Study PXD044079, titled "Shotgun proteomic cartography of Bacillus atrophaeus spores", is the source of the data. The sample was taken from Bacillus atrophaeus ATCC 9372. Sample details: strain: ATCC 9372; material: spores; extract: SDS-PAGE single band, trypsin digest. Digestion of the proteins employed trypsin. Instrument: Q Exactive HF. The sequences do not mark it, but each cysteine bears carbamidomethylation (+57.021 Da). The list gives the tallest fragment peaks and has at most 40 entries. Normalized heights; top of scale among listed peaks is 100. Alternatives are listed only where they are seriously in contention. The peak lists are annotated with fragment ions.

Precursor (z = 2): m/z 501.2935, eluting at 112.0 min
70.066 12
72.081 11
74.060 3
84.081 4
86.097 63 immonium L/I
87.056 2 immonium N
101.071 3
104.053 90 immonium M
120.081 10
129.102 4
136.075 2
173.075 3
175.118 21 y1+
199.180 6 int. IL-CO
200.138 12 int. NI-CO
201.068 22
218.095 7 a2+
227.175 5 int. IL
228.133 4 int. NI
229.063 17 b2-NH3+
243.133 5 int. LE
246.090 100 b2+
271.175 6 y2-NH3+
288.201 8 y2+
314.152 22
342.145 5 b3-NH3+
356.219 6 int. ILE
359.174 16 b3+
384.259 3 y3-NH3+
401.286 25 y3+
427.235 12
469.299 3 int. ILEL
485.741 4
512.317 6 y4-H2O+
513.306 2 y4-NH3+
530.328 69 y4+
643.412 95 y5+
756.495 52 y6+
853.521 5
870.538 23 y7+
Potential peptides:
#1 MNILELIR - 0.99
Modifications: none
Matched intensity: 85%
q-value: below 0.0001
Taxon: Bacillus atrophaeus
Observed mass: 1000.572 Da
Residues the ladder does not order: none